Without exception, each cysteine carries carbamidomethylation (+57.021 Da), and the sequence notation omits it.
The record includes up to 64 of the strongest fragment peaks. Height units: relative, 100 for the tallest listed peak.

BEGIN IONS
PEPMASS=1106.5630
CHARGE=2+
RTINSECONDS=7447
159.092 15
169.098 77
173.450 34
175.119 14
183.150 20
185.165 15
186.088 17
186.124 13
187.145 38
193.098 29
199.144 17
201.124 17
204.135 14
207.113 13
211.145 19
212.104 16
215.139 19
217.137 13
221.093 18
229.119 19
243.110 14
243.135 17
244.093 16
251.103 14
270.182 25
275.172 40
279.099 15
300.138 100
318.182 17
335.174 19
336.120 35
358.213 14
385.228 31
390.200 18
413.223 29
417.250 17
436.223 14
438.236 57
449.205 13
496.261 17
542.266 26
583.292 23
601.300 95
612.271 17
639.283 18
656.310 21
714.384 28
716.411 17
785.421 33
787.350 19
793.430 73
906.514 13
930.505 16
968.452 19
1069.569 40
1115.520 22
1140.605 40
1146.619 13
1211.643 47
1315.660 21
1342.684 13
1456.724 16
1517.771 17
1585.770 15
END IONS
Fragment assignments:
| m/z | ion |
|---|---|
| 187.145 | a2 |
| 201.124 | y2-NH3 |
| 215.139 | b2 |
| 243.110 | int AGN |
| 275.172 | y3 |
| 300.138 | int PAM |
| 413.223 | int IPAM |
| 438.236 | y4 |
| 496.261 | b5-H2O |
| 542.266 | int PAMIE |
| 601.300 | y5 |
| 656.310 | int PAMIEN |
| 714.384 | y6 |
| 785.421 | y7 |
| 1069.569 | y10 |
| 1140.605 | y11 |
| 1211.643 | y12 |
| 1342.684 | y13 |
| 1456.724 | y14 |
| 1585.770 | y15 |
First choice: TIPAMIENMAAGNIAIYYGAK
Posterior probability: 0.99
Other candidates: none found
Mods: none | Chemical formula: C99H158N24O29S2 | Explained intensity: 43% | Backbone bonds with an ion: 12 of 20 | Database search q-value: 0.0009 | Species: Fusobacterium nucleatum | Precursor neutral mass: 2211.111 Da | Order not shown by the fragments: T1-I2, P3-I6, G12-I14, G19-K21

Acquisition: The sample was prepared from Fusobacterium nucleatum subsp. nucleatum ATCC 23726. Conditions of this sample: strain: ATCC 23726; material: cells; genome: NZ_CP028109.1. The peptides come from proteins digested with trypsin. The spectra come from Orbitrap Fusion, and fragmentation was by HCD.